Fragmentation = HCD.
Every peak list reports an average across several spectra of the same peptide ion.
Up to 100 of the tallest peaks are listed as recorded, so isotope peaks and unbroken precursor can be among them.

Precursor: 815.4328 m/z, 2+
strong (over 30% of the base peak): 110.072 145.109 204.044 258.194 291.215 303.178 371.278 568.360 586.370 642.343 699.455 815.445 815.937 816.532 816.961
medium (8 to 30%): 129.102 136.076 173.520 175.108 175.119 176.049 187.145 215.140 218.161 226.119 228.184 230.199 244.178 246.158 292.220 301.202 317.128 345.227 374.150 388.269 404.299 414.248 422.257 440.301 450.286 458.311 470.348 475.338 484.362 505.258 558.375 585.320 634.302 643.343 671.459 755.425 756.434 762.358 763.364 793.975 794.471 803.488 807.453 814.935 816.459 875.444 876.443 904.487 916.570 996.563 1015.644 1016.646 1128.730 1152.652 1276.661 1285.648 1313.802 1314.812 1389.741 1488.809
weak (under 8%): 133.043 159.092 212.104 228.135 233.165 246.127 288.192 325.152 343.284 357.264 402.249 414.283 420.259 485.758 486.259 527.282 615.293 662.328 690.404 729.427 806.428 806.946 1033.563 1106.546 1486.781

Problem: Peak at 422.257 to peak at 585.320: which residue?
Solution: The gap equals 163.063 and corresponds to tyrosine (Y), which has a residue mass of 163.063.

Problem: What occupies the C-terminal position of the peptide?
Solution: The residue is lysine (K).

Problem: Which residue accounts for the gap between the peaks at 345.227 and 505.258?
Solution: The observed gap, 160.031, agrees with the residue mass of cysteine (C) with carbamidomethylation, 160.031.

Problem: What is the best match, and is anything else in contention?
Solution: [+144.1021]-TVC[+57.0215]EQILGYMK[+144.1021] (99%)

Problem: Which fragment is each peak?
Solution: imm. C(cam) = 133.043, imm. Y = 136.076, intact tag = 145.109, a1 = 218.161, b1 = 246.158, y1 = 291.215, y1 isotope = 292.220, b2 = 345.227, y2 = 422.257, b3 = 505.258, y3 = 585.320, b4 = 634.302, y4 = 642.343, y4 isotope = 643.343, y5 = 755.425, y5 isotope = 756.434, b5 = 762.358, b5 isotope = 763.364, prec-H2O++ = 806.428, prec++ = 815.445, prec++ isotope = 815.937, b6 = 875.444, b6 isotope = 876.443, y7 = 996.563, y9 = 1285.648

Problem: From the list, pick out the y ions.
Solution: y1, y2, y3, y4, y5, y7 and y9.

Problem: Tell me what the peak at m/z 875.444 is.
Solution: That's b6 at m/z 875.444, in other words the first 6 residues (TVCEQI), charge 1+.

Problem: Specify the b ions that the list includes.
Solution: b1, b2, b3, b4, b5 and b6.